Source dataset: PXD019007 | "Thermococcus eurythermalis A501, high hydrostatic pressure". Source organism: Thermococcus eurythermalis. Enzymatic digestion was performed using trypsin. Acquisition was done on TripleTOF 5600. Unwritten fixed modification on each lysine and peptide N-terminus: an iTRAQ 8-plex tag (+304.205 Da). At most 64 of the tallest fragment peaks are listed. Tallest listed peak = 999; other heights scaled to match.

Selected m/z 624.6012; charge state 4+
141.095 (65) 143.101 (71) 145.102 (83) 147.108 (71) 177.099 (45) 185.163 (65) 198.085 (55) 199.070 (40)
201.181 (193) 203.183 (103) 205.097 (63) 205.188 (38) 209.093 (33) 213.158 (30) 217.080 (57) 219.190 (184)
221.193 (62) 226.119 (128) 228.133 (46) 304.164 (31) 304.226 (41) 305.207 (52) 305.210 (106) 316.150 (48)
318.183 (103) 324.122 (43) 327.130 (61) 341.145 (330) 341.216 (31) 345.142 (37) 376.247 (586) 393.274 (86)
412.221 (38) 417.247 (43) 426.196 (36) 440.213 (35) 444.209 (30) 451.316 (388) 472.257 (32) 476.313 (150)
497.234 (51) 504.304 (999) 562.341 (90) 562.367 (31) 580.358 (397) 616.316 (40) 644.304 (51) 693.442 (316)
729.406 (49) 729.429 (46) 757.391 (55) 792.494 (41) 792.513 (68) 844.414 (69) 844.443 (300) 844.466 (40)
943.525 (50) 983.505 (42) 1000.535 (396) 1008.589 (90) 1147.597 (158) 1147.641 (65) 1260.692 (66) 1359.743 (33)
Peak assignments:
internal LV-CO: 185.163
internal SE-H2O: 199.070
internal GF: 205.097
internal LV: 213.158
internal SE: 217.080
internal QP: 226.119
internal VQ: 228.133
internal VGF: 304.164
cleaved tag: 305.210
internal SEV: 316.150
internal GFL: 318.183
internal QSE-H2O: 327.130
internal PQD: 341.145
internal LVQ: 341.216
internal QSE: 345.142
b1: 376.247
internal VGFL: 417.247
internal PQDV: 440.213
internal VQSE: 444.209
y1: 451.316
a2: 476.313
internal PQDVG: 497.234
b2: 504.304
y2-H2O: 562.341
y2: 580.358
internal PQDVGF: 644.304
y3: 693.442
b4: 729.429
y4: 792.513
b5: 844.443
b6: 943.525
b7-NH3: 983.505
b7: 1000.535
y6: 1008.589
b8: 1147.597
b9: 1260.692
b10: 1359.743
Likeliest peptide: AQPQDVGFLVQSEVLEK (high, 99%)
PTMs: only the fixed ones | Calculated monoisotopic mass: 2494.3893 Da | Precursor mass error: -5.4 ppm | Source protein: Multidrug transporter (TEU_04935, A0A097QTD1) | Location: 319-335 | Protein's organism: Thermococcus eurythermalis | Stretches of unproven order: P3-Q4, S12-E13